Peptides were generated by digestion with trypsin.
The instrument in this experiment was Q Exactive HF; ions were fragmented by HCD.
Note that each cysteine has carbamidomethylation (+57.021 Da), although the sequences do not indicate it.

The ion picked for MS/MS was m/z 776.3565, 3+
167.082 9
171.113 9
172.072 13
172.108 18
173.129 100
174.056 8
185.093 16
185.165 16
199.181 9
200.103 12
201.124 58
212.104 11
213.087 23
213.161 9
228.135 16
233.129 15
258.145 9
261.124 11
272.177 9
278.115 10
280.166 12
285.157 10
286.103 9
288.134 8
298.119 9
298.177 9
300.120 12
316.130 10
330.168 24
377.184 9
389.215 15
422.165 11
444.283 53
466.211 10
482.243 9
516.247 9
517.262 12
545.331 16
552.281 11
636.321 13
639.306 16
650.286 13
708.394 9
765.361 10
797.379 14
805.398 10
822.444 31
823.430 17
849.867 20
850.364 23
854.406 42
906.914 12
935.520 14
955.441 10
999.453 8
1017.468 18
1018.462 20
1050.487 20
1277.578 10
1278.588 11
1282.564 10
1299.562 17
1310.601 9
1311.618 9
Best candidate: SLEWIGNIDPYYGGTSYNQK plus a sodium ion in place of a proton (+21.982 Da), site not determined (90%)
Neutral mass: 2326.048 Da
Explained peaks: 389.215 = y3 | 552.281 = y4 | 639.306 = y5 | 797.379 = y7 | 854.406 = y8 | 1017.468 = y9 | 1277.578 = y11 | 849.867 = y15(2+) | 999.453 = y17(2+) | 201.124 = b2 | 330.168 = b3 | 516.247 = b4 | 1050.487 = b9 | 1310.601 = b11 | 258.145 = y2-NH3 | 173.129 = a2 | 278.115 = internal-YGG | 285.157 = internal-IGN | 422.165 = internal-GNID[+21.9819] | 850.364 = y15(2+) isotope | 1018.462 = y9 isotope | 1278.588 = y11 isotope